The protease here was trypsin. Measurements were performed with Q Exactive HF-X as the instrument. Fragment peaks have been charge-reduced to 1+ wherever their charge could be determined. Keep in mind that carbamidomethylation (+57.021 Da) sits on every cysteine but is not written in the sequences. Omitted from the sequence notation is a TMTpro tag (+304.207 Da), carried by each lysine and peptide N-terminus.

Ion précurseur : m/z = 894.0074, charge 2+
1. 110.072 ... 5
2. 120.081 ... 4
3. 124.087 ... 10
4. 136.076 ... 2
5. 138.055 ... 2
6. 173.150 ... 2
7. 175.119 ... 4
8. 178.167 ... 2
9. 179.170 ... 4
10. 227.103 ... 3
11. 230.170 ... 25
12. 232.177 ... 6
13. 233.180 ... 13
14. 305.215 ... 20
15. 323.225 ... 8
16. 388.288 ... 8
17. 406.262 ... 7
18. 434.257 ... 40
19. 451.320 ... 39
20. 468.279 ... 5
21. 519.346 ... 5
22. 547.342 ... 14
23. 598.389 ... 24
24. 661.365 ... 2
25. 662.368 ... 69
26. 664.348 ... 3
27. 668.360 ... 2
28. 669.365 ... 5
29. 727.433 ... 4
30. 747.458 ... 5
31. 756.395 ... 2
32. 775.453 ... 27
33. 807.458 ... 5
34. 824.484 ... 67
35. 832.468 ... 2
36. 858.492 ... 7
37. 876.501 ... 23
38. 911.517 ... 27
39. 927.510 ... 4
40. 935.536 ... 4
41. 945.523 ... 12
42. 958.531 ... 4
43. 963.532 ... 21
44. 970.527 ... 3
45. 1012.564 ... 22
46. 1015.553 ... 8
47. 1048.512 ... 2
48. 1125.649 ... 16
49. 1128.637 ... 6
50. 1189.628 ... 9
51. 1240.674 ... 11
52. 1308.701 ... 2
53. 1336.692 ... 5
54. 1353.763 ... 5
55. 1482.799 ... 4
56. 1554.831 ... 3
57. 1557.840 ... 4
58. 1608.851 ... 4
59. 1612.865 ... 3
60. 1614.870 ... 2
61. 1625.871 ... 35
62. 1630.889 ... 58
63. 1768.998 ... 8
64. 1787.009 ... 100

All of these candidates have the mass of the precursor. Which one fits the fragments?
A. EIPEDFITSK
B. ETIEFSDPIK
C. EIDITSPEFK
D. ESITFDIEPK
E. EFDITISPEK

C
Compare the matched b and y ions: 6 for A, 4 for B, 17 for C, 4 for D and 4 for E.

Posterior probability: 99%
Fragment annotation:
1787.009 precursor
662.368 b3
824.484 y4
434.257 b1
451.320 y1
911.517 y5
775.453 b4
598.389 y2
876.501 b5
1012.564 y6
963.532 b6
305.215 whole tag
1125.649 y7
547.342 b2
945.523 b6-18
1240.674 y8
1189.628 b8
858.492 b5-18
406.262 a1
519.346 a2
1336.692 b9
1353.763 y9
747.458 a4
807.458 y4-17
120.081 imm. F
935.536 a6
727.433 y3
227.103 int PE
1308.701 a9